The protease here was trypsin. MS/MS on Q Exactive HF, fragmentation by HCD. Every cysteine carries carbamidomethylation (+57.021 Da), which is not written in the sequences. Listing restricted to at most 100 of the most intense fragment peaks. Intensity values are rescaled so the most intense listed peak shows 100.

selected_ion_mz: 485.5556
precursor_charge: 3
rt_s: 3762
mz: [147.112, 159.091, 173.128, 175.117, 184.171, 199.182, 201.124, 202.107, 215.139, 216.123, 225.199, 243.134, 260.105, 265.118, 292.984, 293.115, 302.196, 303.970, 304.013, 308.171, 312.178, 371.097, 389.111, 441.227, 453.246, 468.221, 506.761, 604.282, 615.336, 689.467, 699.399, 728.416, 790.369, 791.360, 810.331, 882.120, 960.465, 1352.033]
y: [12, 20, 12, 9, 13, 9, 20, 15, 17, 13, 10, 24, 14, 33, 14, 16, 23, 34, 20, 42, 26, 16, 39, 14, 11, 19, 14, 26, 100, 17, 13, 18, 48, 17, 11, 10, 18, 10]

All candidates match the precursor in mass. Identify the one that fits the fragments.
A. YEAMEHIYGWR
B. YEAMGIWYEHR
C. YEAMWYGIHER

B, which is YEAMGIWYEHR. For the b and y ions, the match counts are 3 for A, 7 for B and 4 for C.

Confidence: 0.99
Explained peaks:
ion	m/z
y_5	790.369
a_2	265.118
y_2	312.178
y_4	604.282
imm(W)	159.091
y_7	960.465
b_2	293.115
int(AMG)	260.105
y_3	441.227
y_1	175.117